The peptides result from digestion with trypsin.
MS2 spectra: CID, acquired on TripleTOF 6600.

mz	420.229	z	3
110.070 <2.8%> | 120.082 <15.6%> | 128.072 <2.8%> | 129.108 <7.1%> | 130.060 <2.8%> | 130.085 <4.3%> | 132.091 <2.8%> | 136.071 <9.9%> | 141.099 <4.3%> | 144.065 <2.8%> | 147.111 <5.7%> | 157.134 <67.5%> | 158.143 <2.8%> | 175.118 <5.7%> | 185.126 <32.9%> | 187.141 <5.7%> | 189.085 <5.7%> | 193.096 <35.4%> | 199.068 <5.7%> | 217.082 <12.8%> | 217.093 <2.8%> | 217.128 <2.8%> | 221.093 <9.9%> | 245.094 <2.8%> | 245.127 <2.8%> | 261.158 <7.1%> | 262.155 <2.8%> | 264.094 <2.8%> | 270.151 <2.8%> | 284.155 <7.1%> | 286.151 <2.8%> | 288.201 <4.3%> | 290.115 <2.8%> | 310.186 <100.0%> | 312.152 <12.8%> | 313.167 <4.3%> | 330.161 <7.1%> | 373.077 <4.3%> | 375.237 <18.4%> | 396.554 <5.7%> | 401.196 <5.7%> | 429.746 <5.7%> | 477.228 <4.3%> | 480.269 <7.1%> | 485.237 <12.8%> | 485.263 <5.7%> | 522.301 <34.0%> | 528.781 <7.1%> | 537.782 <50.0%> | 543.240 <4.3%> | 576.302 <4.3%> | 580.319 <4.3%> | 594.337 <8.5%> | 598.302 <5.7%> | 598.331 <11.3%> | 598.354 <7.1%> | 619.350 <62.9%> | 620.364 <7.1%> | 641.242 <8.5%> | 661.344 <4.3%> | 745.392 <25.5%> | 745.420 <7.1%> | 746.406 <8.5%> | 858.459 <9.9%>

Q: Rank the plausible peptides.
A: {"ALDTLFLSHNK": 0.90}

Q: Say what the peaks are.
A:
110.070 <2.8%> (imm(H)) | 120.082 <15.6%> (imm(F)) | 128.072 <2.8%> (unknown) | 129.108 <7.1%> (unknown) | 130.060 <2.8%> (unknown) | 130.085 <4.3%> (y1-17) | 132.091 <2.8%> (unknown) | 136.071 <9.9%> (unknown) | 141.099 <4.3%> (unknown) | 144.065 <2.8%> (unknown) | 147.111 <5.7%> (y1) | 157.134 <67.5%> (a2) | 158.143 <2.8%> (unknown) | 175.118 <5.7%> (unknown) | 185.126 <32.9%> (b2) | 187.141 <5.7%> (unknown) | 189.085 <5.7%> (unknown) | 193.096 <35.4%> (unknown) | 199.068 <5.7%> (unknown) | 217.082 <12.8%> (unknown) | 217.093 <2.8%> (unknown) | 217.128 <2.8%> (unknown) | 221.093 <9.9%> (unknown) | 245.094 <2.8%> (unknown) | 245.127 <2.8%> (unknown) | 261.158 <7.1%> (y2) | 262.155 <2.8%> (unknown) | 264.094 <2.8%> (unknown) | 270.151 <2.8%> (unknown) | 284.155 <7.1%> (unknown) | 286.151 <2.8%> (unknown) | 288.201 <4.3%> (unknown) | 290.115 <2.8%> (unknown) | 310.186 <100.0%> (unknown) | 312.152 <12.8%> (unknown) | 313.167 <4.3%> (unknown) | 330.161 <7.1%> (unknown) | 373.077 <4.3%> (unknown) | 375.237 <18.4%> (unknown) | 396.554 <5.7%> (unknown) | 401.196 <5.7%> (b4) | 429.746 <5.7%> (y7(2+)) | 477.228 <4.3%> (unknown) | 480.269 <7.1%> (y8(2+)) | 485.237 <12.8%> (unknown) | 485.263 <5.7%> (unknown) | 522.301 <34.0%> (unknown) | 528.781 <7.1%> (y9-18(2+)) | 537.782 <50.0%> (y9(2+)) | 543.240 <4.3%> (unknown) | 576.302 <4.3%> (unknown) | 580.319 <4.3%> (y5-18) | 594.337 <8.5%> (unknown) | 598.302 <5.7%> (unknown) | 598.331 <11.3%> (y5) | 598.354 <7.1%> (unknown) | 619.350 <62.9%> (unknown) | 620.364 <7.1%> (unknown) | 641.242 <8.5%> (unknown) | 661.344 <4.3%> (b6) | 745.392 <25.5%> (y6) | 745.420 <7.1%> (unknown) | 746.406 <8.5%> (unknown) | 858.459 <9.9%> (unknown)

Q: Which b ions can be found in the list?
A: b2, b4 and b6.

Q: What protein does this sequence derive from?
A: Leucine-rich repeat-containing N-terminal plant-type domain-containing protein (G4B88_026661, A0A7J6DNR7), residues 1976 to 1986; it is shared, with other genes numbering 1.

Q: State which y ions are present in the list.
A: y1, y2, y5, y6, y7, y8 and y9.

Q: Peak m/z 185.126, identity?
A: mz=185.126; ion=b2; description=the first 2 residues (AL), charge 1+